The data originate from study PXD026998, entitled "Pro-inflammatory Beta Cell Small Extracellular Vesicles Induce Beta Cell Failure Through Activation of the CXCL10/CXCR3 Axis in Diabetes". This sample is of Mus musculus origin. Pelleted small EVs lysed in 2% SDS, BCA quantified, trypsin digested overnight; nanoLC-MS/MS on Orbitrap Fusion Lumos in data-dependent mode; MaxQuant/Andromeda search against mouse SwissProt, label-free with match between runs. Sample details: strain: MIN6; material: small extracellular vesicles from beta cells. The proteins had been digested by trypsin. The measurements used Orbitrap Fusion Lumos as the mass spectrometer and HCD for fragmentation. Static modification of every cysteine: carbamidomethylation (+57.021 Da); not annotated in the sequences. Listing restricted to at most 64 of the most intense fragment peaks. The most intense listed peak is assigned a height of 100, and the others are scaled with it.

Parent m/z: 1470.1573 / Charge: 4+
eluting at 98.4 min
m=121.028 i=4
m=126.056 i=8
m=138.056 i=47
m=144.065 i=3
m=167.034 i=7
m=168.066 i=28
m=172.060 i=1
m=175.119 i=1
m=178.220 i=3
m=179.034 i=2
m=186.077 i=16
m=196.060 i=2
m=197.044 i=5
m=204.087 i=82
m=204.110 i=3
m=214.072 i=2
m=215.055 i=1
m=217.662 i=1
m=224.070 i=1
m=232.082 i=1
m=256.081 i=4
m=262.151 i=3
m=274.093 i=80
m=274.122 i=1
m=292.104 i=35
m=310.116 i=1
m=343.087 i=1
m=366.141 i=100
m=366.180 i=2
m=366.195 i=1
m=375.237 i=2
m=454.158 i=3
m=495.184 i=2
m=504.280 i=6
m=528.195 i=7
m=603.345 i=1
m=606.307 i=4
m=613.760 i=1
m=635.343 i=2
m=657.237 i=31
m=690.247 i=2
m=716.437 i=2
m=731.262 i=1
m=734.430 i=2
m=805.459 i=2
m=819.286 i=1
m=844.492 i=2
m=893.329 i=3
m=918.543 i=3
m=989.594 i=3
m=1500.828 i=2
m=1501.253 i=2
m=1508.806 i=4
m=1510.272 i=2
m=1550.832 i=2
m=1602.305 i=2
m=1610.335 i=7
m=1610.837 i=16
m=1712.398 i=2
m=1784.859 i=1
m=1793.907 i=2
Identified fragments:
m/z 175.119: y1
m/z 262.151: y2
m/z 375.237: y3
m/z 504.280: y4
m/z 603.345: y5
m/z 716.437: y6
m/z 844.492: y7
m/z 635.343: b6
m/z 734.430: b7
m/z 805.459: b8
m/z 918.543: b9
m/z 989.594: b10
m/z 138.056: ox HexNAc fragment
m/z 144.065: ox HexNAc fragment
m/z 168.066: ox HexNAc-2H2O
m/z 186.077: ox HexNAc-H2O
m/z 204.087: ox HexNAc
m/z 274.093: ox NeuAc-H2O
m/z 292.104: ox NeuAc
m/z 366.141: ox HexHexNAc
m/z 528.195: ox Hex2HexNAc
m/z 657.237: ox HexHexNAcNeuAc
m/z 1508.806: Y0++
m/z 1610.335: Y1++
m/z 1610.837: Y1++ M+1
Match: VVHAVEVALATFNAESN(HexNAc5Hex6NeuAc3)GSYLQLVEISR (fairly high)
PTMs: an N-glycan of composition HexNAc5Hex6NeuAc3 on N17
Theoretical neutral mass: 5876.5666 Da
Matched intensity: 85%
Bond coverage: 12 of 27
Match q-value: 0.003
Protein match: Alpha-2-HS-glycoprotein (AHSG, P12763)
Measured neutral mass: 5876.600 Da
Order taken from the database: V1-E6, T11-L21